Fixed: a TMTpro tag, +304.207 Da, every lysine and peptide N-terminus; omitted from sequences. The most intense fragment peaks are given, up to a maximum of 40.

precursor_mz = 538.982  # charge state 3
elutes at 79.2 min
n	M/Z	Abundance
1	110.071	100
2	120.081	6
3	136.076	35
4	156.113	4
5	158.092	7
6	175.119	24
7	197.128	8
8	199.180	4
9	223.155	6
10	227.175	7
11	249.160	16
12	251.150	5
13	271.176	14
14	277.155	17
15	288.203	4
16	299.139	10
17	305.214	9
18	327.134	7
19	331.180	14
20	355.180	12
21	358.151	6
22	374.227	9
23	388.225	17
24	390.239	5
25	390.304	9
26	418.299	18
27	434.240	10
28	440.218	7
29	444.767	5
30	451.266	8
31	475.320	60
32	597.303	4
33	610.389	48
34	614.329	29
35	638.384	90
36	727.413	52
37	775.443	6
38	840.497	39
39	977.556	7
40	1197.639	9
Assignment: IGYHLLYYLR
Estimated probability: 0.99
Elemental formula: C73[13C]7H120N16[15N]2O17
Bond coverage: 9 of 9
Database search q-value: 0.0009
Precursor neutral mass: 1613.924 Da
Residues the ladder does not order: none
Ion assignments: {"110.071": "imm. H", "136.076": "imm. Y", "158.092": "y1-NH3", "175.119": "y1", "199.180": "internal LL-CO", "223.155": "internal HL-CO", "227.175": "internal LL", "249.160": "internal LY-CO", "251.150": "internal HL", "271.176": "y2-NH3", "277.155": "internal LY", "288.203": "y2", "299.139": "internal YY-CO", "305.214": "intact tag", "327.134": "internal YY", "358.151": "internal GYH", "388.225": "b4++", "390.239": "internal LLY", "390.304": "a1", "418.299": "b1", "434.240": "y3-NH3", "440.218": "internal LYY", "444.767": "b5++", "451.266": "y3", "475.320": "b2", "597.303": "y4-NH3", "610.389": "a3", "614.329": "y4", "638.384": "b3", "727.413": "y5", "775.443": "b4", "840.497": "y6", "977.556": "y7", "1197.639": "y9"}

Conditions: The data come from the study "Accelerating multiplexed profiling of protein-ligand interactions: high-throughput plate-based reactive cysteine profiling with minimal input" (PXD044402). Biological source: Homo sapiens. Sample details: strain: HEK293T; material: cell lysate; extract: DBIA-labelled cysteine peptides, streptavidin enrichment. enzyme=trypsin. The mass spectrometer used was Orbitrap Eclipse, with HCD as the fragmentation method.